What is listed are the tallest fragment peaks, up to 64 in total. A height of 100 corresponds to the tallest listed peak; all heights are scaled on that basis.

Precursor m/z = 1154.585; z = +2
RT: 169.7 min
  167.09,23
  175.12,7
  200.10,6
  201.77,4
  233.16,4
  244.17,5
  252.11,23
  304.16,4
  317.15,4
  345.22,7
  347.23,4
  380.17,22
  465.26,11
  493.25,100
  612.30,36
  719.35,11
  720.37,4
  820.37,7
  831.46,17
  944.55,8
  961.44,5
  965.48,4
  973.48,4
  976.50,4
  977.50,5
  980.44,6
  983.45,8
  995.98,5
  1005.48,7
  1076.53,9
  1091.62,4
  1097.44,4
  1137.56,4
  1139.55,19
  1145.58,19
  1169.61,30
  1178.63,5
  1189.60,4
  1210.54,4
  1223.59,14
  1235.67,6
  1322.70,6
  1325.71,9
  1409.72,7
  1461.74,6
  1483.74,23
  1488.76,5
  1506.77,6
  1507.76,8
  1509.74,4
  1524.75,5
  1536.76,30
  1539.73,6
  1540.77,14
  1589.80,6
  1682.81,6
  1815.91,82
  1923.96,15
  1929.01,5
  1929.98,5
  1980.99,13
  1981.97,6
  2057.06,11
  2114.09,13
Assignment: H(cam)GGAIPETYGVPVEEIQEGIR, 0.40 or (cam)-HGGAIPETYGVPVEEIQEGIR, 0.35
Assigned peaks (best match): b5 at 493.25, y16 at 1815.91, y10 at 1169.61, a1 at 167.09, b2 at 252.11, b4 at 380.17, b11 at 1139.55, prec-H2O++ at 1145.58, y20 at 2114.09, a5 at 465.26, y19 at 2057.06, b7 at 719.35, y12 at 1325.71, b9 at 983.45, y1 at 175.12, y3 at 345.22, y14 at 1589.80, y17 at 1929.01, y13 at 1488.76, y8 at 973.48

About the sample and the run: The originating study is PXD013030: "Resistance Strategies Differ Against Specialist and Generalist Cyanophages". Experimental condition: organism: Synechococcus; treatment: uninfected. For digestion, trypsin was used. Setup: Q Exactive, HCD.